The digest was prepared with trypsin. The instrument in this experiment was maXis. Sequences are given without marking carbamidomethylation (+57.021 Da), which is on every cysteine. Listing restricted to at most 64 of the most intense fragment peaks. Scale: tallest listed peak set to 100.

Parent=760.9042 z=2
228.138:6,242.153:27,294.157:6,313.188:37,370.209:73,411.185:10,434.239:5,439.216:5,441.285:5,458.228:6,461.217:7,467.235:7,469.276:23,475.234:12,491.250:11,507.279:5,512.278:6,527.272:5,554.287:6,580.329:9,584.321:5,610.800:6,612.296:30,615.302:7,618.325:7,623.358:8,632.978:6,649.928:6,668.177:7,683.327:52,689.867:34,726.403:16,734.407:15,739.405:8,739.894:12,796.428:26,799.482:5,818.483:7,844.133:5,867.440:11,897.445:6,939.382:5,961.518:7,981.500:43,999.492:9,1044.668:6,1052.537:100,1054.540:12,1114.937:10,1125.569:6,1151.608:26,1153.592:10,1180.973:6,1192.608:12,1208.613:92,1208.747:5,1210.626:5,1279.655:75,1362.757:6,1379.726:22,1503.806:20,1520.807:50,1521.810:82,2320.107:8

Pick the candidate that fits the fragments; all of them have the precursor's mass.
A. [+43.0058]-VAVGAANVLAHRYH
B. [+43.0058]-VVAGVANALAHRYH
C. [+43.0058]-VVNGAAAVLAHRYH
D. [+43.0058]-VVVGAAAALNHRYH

B fits best. How many b and y ions match? 10 for A, 16 for B, 7 for C and 9 for D.

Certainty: 90%
Peaks accounted for: 1052.537 is y9; 1208.613 is y11; 1521.810 is precursor+i; 1279.655 is y12; 370.209 is b4; 683.327 is y5; 1520.807 is precursor; 981.500 is y8; 313.188 is b3; 689.867 is y13^2; 612.296 is y4; 242.153 is b2; 796.428 is y6; 1151.608 is y10; 469.276 is b5; 475.234 is y3; 491.250 is y8^2; 434.239 is y7^2